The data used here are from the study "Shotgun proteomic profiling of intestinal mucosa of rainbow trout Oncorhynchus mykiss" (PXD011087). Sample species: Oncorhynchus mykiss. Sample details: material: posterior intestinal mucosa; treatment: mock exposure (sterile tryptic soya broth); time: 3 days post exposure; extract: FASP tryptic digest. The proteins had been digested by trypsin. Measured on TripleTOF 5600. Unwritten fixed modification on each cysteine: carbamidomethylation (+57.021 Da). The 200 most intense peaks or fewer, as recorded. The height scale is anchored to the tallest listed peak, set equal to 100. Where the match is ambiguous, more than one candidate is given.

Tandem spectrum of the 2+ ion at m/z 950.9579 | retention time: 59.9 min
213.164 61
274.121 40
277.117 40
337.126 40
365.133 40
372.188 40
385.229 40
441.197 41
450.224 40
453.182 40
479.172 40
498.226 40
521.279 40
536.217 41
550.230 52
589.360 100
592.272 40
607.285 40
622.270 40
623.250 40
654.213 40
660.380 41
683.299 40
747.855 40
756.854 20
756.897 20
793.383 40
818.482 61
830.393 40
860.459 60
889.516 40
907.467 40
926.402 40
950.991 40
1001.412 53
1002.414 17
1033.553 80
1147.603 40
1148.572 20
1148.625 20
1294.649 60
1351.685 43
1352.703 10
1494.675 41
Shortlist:
- EFICGFNGSAGTAIVTEK (prob. 0.90)
Chemical formula: C83H129N21O28S; Theoretical neutral mass: 1899.9037 Da; Precursor mass error: -1.3 ppm; Bonds covered: 8 of 17; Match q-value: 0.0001; Observed mass: 1899.901 Da; Residues the ladder does not order: E1-F2, I3-C4, G8-S9, A10-T12, I14-K18
Peak annotations: 589.360 is y5; 1033.553 is y11; 1294.649 is y13; 550.230 is b4; 1351.685 is y14; 1494.675 is y15-NH3; 660.380 is y6; 277.117 is b2; 372.188 is b3-H2O; 479.172 is int(CGFN); 747.855 is y15-NH3 2+; 889.516 is y9; 1147.603 is y12